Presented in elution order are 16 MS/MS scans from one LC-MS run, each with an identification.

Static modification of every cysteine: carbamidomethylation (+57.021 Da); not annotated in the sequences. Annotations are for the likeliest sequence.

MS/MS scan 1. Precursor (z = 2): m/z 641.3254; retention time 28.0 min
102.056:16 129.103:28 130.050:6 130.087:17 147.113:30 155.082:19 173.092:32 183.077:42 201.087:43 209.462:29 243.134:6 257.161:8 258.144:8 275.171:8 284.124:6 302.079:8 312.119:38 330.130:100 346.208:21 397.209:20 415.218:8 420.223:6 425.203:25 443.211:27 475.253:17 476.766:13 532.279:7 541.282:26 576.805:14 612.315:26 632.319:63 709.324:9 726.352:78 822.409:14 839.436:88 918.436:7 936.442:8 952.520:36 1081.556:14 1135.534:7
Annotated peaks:
a1: 102.056
y1-H2O: 129.103
y1-NH3: 130.087
y1: 147.113
a2: 173.092
b2-H2O: 183.077
b2: 201.087
internal EI: 243.134
y2-H2O: 257.161
y2-NH3: 258.144
y2: 275.171
b3-H2O: 312.119
b3: 330.130
y3: 346.208
a4: 415.218
y7++: 420.223
b4-H2O: 425.203
b4: 443.211
y4: 475.253
y8++: 476.766
y9-H2O++: 532.279
y9++: 541.282
y10++: 576.805
y5: 612.315
precursor-H2O++: 632.319
y6-NH3: 709.324
y6: 726.352
y7-NH3: 822.409
y7: 839.436
b8-H2O: 918.436
b8: 936.442
y8: 952.520
y9: 1081.556
b10: 1135.534
Top candidate: EAEIINHEAQK
ID confidence: 0.99
Mass error: +0.1 ppm
Organism: Liquorilactobacillus hordei

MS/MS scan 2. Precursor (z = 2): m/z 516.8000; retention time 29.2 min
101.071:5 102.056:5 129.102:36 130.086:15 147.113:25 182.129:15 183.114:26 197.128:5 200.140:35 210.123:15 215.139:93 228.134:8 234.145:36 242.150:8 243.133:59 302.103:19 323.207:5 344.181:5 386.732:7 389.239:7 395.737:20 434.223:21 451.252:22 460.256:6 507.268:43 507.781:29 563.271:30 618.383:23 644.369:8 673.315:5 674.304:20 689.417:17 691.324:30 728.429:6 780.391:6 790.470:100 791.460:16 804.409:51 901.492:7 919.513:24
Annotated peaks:
Imm-E: 102.056
y1-H2O: 129.102
y1-NH3: 130.086
y1: 147.113
a2: 215.139
b2: 243.133
b3: 344.181
y7-H2O++: 386.732
y3: 389.239
y7++: 395.737
y8-H2O++: 451.252
y8++: 460.256
y5: 618.383
b6: 644.369
y6: 689.417
y7: 790.470
y8-H2O: 901.492
y8: 919.513
Top candidate: LETATKLEK
ID confidence: 0.99
Mass error: -0.8 ppm
Organism: Liquorilactobacillus hordei
Apparently also in the isolation window: QVIQEAESK (2+, m/z 516.27): b2 228.134, y2 234.145, y4 434.223, y5 563.271, y6 691.324, y7 804.409

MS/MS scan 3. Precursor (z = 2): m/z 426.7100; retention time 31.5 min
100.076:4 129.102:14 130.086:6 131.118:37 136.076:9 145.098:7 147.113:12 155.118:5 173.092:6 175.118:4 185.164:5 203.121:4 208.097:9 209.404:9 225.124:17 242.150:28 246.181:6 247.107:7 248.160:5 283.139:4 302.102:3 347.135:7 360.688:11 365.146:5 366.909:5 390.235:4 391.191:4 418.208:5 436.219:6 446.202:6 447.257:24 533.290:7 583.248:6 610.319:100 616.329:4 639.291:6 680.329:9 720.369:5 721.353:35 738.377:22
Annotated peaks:
y1-H2O: 129.102
y1-NH3: 130.086
a2: 145.098
y1: 147.113
b2: 173.092
y2: 248.160
y7++: 391.191
y5: 533.290
y6-CH4SO: 616.329
y6: 680.329
Top candidate: ATM[Oxidation]DGLTK
ID confidence: 0.90
Mass error: -0.5 ppm
Organism: Liquorilactobacillus hordei

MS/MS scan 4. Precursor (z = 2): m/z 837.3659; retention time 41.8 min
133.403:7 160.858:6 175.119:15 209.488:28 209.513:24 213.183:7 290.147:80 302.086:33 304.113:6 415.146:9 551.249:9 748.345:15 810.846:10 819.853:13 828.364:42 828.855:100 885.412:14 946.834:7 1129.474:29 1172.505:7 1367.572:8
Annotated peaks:
y1: 175.119
y2: 290.147
internal SDT: 304.113
b4-NH3: 415.146
y6: 748.345
precursor-H2O++: 828.364
precursor-NH3++: 828.855
y7: 885.412
y9: 1129.474
b12-NH3: 1367.572
Top candidate: QSDTLDEHTEIDDR
ID confidence: 0.90
Mass error: -0.2 ppm
Organism: Liquorilactobacillus hordei

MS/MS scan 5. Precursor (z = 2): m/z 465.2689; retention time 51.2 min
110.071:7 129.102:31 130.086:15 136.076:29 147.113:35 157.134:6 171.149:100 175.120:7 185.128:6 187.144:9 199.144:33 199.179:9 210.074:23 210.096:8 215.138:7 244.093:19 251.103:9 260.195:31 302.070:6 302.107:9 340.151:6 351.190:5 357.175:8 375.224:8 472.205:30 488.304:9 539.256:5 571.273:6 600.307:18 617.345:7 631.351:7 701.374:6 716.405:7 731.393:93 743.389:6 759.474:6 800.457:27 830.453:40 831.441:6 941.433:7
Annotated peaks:
y1-H2O: 129.102
y1-NH3: 130.086
y1: 147.113
a2: 171.149
b2: 199.144
internal NE: 244.093
y2: 260.195
internal NEI: 357.175
y3: 375.224
internal NEID: 472.205
y4: 488.304
y5: 617.345
y6: 731.393
y7: 830.453
Top candidate: VVNEIDIK
ID confidence: 0.99
Mass error: +0.3 ppm
Organism: Liquorilactobacillus hordei

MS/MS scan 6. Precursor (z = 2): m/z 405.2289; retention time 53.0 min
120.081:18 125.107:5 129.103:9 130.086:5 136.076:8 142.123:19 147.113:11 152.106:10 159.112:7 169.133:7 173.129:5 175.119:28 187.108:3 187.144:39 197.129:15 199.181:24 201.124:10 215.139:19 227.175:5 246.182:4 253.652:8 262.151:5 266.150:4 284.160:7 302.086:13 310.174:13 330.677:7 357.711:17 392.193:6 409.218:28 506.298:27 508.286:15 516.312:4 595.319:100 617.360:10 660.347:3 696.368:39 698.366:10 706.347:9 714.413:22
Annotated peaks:
Imm-F: 120.081
internal SV-CO: 159.112
y1: 175.119
internal SV: 187.108
a2: 187.144
b2-H2O: 197.129
b2: 215.139
y2: 262.151
b3-H2O: 284.160
y3-NH3: 392.193
y3: 409.218
y4: 508.286
y5: 595.319
y6: 696.368
Top candidate: LTSVFSR
ID confidence: 0.99
Mass error: -1.3 ppm
Organism: Liquorilactobacillus hordei

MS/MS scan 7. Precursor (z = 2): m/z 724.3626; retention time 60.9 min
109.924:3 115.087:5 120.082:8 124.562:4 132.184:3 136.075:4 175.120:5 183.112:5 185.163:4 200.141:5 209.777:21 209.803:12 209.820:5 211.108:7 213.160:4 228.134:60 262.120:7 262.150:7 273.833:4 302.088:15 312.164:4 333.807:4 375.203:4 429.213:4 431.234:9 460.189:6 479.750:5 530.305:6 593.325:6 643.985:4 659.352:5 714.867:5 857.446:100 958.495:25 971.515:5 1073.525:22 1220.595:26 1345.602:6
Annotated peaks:
Imm-F: 120.082
y1: 175.120
a2: 200.141
b2-NH3: 211.108
b2: 228.134
internal NF: 262.120
b3: 375.203
y3: 431.234
y8++: 479.750
y4: 530.305
y5: 659.352
y7: 857.446
y8: 958.495
y9: 1073.525
y10: 1220.595
Top candidate: INFDTPTEVQQR
ID confidence: 0.99
Mass error: +0.2 ppm
Organism: Liquorilactobacillus hordei

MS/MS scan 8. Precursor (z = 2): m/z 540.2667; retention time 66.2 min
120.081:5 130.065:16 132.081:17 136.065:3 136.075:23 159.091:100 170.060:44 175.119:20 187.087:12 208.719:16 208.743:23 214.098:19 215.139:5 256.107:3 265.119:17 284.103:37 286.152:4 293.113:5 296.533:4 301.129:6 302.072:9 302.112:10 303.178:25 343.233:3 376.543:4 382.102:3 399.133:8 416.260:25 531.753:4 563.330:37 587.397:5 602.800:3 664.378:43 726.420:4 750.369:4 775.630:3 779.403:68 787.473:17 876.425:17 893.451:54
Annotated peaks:
Imm-F: 120.081
Imm-W: 159.091
y1: 175.119
b2-NH3: 284.103
y2-NH3: 286.152
b2: 301.129
y2: 303.178
b3-NH3: 399.133
y3: 416.260
precursor-NH3++: 531.753
y4: 563.330
y5: 664.378
y6: 779.403
y7-NH3: 876.425
y7: 893.451
Top candidate: WNDTFIQR
ID confidence: 0.99
Mass error: -0.7 ppm
Organism: Liquorilactobacillus hordei

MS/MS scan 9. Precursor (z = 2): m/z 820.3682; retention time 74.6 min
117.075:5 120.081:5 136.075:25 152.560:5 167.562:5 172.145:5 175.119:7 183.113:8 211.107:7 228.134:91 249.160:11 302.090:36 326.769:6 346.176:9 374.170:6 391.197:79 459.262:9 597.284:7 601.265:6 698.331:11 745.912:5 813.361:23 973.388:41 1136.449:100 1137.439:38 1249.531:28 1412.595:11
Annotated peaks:
Imm-Y: 136.075
y1: 175.119
b2-NH3: 211.107
b2: 228.134
b3-NH3: 374.170
b3: 391.197
y5: 597.284
y6: 698.331
y7: 813.361
y8: 973.388
y9: 1136.449
y10: 1249.531
y11: 1412.595
Top candidate: LNYIYCDTGAMYR
ID confidence: 0.99
Mass error: +2.9 ppm
Organism: Liquorilactobacillus hordei

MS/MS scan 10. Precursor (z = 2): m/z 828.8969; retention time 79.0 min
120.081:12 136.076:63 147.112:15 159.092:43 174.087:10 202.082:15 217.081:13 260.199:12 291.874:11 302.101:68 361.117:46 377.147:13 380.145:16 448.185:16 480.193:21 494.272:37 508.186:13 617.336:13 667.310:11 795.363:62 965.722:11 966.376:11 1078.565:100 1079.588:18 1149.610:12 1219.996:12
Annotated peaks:
Imm-F: 120.081
y1: 147.112
y2: 260.199
b3: 361.117
internal NDF: 377.147
internal NDFA: 448.185
a4: 480.193
b4: 508.186
y5: 617.336
y9: 1078.565
y10: 1149.610
Top candidate: MNDFAPLHNPMEIK
ID confidence: 0.90
Mass error: -0.4 ppm
Organism: Liquorilactobacillus hordei

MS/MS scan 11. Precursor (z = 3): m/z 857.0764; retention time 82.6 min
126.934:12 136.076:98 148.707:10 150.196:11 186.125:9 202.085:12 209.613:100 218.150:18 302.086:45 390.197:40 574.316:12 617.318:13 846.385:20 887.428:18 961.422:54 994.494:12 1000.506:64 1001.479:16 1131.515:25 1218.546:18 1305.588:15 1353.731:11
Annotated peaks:
Imm-Y: 136.076
y2: 218.150
y4: 390.197
y6: 617.318
y8: 846.385
b8: 887.428
y9: 961.422
b9: 1000.506
y11: 1131.515
y12: 1218.546
y13: 1305.588
Top candidate: SWGIKDAELYTSSGLDNDQVGDAK
ID confidence: 0.90
Mass error: +3.6 ppm
Organism: Liquorilactobacillus hordei

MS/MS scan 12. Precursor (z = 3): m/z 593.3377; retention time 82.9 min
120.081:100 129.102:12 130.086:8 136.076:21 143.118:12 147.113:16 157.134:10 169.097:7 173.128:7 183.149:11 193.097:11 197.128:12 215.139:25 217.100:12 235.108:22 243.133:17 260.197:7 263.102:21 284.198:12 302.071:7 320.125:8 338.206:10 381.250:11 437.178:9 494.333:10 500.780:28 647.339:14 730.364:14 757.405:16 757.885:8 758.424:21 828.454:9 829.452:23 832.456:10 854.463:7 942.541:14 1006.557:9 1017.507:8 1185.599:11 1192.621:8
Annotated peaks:
Imm-F: 120.081
y1-H2O: 129.102
y1-NH3: 130.086
y1: 147.113
b2: 197.128
y4-NH3++: 243.133
internal IGI: 284.198
internal PIGI: 381.250
internal PIGII: 494.333
y6: 730.364
y11: 1185.599
Top candidate: VPIGIIPTGTVNNFAHK
ID confidence: 0.90
Mass error: +1.5 ppm
Organism: Liquorilactobacillus hordei

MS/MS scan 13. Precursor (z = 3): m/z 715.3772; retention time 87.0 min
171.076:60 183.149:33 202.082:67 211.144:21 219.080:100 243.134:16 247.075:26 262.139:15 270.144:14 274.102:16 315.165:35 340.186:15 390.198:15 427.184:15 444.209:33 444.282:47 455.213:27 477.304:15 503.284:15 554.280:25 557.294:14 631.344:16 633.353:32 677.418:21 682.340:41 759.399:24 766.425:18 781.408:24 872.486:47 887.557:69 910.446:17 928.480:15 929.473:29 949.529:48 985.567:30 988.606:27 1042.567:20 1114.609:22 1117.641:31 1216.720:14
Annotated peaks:
a2: 219.080
b2: 247.075
internal PLE: 340.186
y8++: 444.282
internal PLED: 455.213
y4: 477.304
internal PLEDV: 554.280
y17+++: 633.353
y6: 677.418
internal PLEDVQ: 682.340
y8: 887.557
y17++: 949.529
y9: 988.606
y10: 1117.641
y11: 1216.720
Top candidate: DMPLEDVQVETPITVTTKK
ID confidence: 0.90
Mass error: +0.7 ppm
Organism: Liquorilactobacillus hordei
Apparently also in the isolation window: SNLEILQQLQDK (2+, m/z 714.89): b2 202.082, y2 262.139, b3 315.165, y3 390.198, b4 444.209, y4 503.284, b5 557.294, y5 631.344, y6 759.399, y7 872.486, y8 985.567, y9 1114.609

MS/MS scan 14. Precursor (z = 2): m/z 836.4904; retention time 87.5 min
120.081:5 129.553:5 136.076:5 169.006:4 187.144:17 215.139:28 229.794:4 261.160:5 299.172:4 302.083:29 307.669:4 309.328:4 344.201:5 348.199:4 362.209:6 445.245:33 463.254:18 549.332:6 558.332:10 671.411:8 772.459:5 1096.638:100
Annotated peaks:
Imm-F: 120.081
a2: 187.144
b2: 215.139
internal LF: 261.160
b3-H2O: 344.201
b3: 362.209
b4-H2O: 445.245
b4: 463.254
b5-H2O: 558.332
y6: 671.411
y7: 772.459
y11: 1096.638
Top candidate: TLFTLPAGVTPGKLEK
ID confidence: 0.90
Mass error: +3.3 ppm
Organism: Liquorilactobacillus hordei

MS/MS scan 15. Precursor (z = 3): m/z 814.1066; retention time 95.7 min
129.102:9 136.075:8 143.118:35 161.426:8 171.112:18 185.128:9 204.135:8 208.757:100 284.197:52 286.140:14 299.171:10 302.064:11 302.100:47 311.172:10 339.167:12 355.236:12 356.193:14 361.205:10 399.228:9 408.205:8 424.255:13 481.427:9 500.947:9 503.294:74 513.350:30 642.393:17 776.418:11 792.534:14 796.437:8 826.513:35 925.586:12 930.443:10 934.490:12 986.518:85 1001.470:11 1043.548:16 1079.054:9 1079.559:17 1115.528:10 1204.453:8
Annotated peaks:
y1-H2O: 129.102
a2: 143.118
b2: 171.112
b3: 284.197
internal IAN: 299.171
b4: 355.236
y4: 513.350
y5: 642.393
y7: 826.513
y8: 925.586
y17++: 986.518
y18++: 1043.548
y19++: 1079.054
y19++ isotope: 1079.559
Top candidate: GLIANPNCSTIQM[Oxidation]VVALEPLRK
ID confidence: 0.90
Mass error: +0.1 ppm
Organism: Liquorilactobacillus hordei

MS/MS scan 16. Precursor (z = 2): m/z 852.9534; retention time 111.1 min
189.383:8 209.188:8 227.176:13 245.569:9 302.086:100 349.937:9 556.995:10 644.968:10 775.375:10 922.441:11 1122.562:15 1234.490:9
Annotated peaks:
b2: 227.176
y6: 775.375
y7: 922.441
y9: 1122.562
Top candidate: ILENLTVFPENM[Oxidation]LR
ID confidence: 0.90
Mass error: +0.4 ppm
Organism: Liquorilactobacillus hordei

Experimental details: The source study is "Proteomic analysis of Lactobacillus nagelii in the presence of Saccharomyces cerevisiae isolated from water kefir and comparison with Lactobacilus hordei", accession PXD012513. Recorded for this sample: organism: Liquorilactobacillus hordei; strain: TMW 1.1822; material: whole culture cells; treatment: none (single culture); time: 10 hour; medium: water kefir medium. Enzyme: trypsin. Fragment spectra were generated by HCD and measured on Q Exactive HF.